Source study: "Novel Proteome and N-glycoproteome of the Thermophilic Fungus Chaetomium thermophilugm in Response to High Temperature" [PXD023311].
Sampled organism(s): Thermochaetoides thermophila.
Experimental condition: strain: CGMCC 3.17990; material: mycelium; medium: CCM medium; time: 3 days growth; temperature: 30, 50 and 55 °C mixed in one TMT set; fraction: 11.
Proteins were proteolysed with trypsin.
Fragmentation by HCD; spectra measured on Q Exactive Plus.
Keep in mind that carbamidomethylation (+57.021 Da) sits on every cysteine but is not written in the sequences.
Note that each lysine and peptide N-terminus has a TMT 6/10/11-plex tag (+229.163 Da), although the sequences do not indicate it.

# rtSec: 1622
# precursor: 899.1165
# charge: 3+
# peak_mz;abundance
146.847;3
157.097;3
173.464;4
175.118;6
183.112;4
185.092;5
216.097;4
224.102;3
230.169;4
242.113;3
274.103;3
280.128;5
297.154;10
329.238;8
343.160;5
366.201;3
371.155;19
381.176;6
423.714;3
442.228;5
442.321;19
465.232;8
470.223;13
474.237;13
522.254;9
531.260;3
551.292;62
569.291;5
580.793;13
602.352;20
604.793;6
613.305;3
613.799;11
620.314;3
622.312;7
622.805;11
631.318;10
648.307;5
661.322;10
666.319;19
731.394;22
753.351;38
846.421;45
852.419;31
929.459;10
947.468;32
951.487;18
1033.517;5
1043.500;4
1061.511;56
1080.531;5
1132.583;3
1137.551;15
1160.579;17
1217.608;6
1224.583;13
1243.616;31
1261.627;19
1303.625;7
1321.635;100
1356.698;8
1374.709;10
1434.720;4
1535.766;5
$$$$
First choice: VLCEDTNVTLPSGEVVSN(deam)GTAFR, 99%
Modifications: deamidation on N18; Molecular formula: C112[13C]4H188N29[15N]O41S; Calculated mass: 2694.3374 Da; Mass error: -3.6 ppm; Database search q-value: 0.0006; Protein match: NAD-specific glutamate dehydrogenase (CTHT_0027020, G0S6V6); Taxon: Chaetomium thermophilum
Peak annotations:
157.097,internal PS-CO
175.118,y1
185.092,internal PS
216.097,internal TN
224.102,internal PSG-H2O
230.169,whole tag
242.113,internal PSG
274.103,internal SGE
329.238,b1
371.155,internal PSGE
442.321,b2
470.223,internal PSGEV
551.292,y5
569.291,internal PSGEVV
602.352,b3
648.307,y6-H2O
661.322,y13^2+
666.319,y6
731.394,b4
753.351,y7
846.421,b5
852.419,y8
929.459,b6-H2O
947.468,b6
951.487,y9
1033.517,a7
1043.500,b7-H2O
1061.511,b7
1080.531,y10
1132.583,a8
1137.551,y11
1160.579,b8
1224.583,y12
1243.616,b9-H2O
1261.627,b9
1303.625,y13-H2O
1321.635,y13
1356.698,b10-H2O
1374.709,b10
1434.720,y14
1535.766,y15